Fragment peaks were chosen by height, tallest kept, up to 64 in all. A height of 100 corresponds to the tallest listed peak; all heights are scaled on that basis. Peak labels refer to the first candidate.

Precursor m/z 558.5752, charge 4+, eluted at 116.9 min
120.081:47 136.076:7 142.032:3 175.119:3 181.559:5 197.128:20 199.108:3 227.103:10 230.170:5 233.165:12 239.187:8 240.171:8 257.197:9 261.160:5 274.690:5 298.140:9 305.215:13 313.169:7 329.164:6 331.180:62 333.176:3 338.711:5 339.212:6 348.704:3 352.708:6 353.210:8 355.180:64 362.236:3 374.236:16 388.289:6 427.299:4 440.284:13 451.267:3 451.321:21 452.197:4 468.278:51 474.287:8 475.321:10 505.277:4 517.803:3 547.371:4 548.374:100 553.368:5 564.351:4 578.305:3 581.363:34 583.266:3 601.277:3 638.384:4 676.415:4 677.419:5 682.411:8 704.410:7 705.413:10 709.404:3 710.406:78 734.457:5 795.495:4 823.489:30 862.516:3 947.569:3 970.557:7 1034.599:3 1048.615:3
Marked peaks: F immonium 120.081, Y immonium 136.076, y1 175.119, cleaved tag 305.215, b1 362.236, y3 451.267, b2 475.321, y4 564.351, b3 638.384, y6 734.457, y7 862.516, y9 1048.615
Possible sequences: {"(+304.21)-GLYQGFNVSVQGIIIYR": 0.90}
Mods: a TMTpro tag on the N-terminus | Backbone bonds with an ion: 9 of 16 | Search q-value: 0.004 | Stretches of unproven order: Q4-V8, S9-V10, G12-I13, I15-Y16

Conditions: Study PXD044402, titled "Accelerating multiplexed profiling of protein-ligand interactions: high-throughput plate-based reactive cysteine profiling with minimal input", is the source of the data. Organism of origin: Homo sapiens. Recorded for this sample: strain: HEK293T; material: cell lysate; extract: DBIA-labelled cysteine peptides, streptavidin enrichment. For digestion, trypsin was used. How were the spectra acquired? On Orbitrap Eclipse, using HCD.